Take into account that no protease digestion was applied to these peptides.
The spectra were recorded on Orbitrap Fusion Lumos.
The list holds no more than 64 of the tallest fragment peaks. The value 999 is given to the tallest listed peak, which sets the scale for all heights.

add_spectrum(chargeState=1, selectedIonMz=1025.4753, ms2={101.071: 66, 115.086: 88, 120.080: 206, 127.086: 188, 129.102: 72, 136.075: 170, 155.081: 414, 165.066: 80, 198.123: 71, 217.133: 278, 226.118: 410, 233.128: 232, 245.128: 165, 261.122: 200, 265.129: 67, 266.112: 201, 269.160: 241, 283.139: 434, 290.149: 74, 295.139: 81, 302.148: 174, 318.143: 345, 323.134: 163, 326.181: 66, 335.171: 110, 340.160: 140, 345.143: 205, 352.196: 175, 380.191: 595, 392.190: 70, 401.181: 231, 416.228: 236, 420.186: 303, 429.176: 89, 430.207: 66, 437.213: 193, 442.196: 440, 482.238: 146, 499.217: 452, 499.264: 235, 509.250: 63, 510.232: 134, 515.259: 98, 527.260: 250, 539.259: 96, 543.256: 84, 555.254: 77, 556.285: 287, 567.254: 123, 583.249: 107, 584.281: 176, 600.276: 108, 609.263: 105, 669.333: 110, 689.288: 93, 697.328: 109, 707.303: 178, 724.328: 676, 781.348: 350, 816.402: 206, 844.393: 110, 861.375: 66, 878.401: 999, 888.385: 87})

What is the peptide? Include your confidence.
FPGPQGPYY (high)

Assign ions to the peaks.
345.14 is y2 +YY | 442.20 is y3 +P | 499.22 is y4 +G | 724.33 is y6 +PQ | 781.35 is y7 +G | 878.40 is y8 +P | 245.13 is b2 +FP | 302.15 is b3 +G | 527.26 is b5 +PQ | 584.28 is b6 +G | 844.39 is b8 +PY | 707.30 is y6-NH3 | 861.38 is y8-NH3 | 509.25 is b5-H2O | 510.23 is b5-NH3 | 567.25 is b6-NH3 | 217.13 is a2 | 499.26 is a5 | 556.29 is a6 | 816.40 is a8 | 127.09 is int. PG-CO | 155.08 is int. PG | 198.12 is int. PQ-CO | 226.12 is int. PQ | 233.13 is int. PY-CO | 261.12 is int. PY | 283.14 is int. GPQ | 318.14 is int. GPY | 340.16 is int. GPQG | 380.19 is int. PGPQ | 437.21 is int. PGPQG | 543.26 is int. PQGPY | 101.07 is imm(Q) | 120.08 is imm(F) | 136.08 is imm(Y)

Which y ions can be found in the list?
y2, y3, y4, y6, y7 and y8.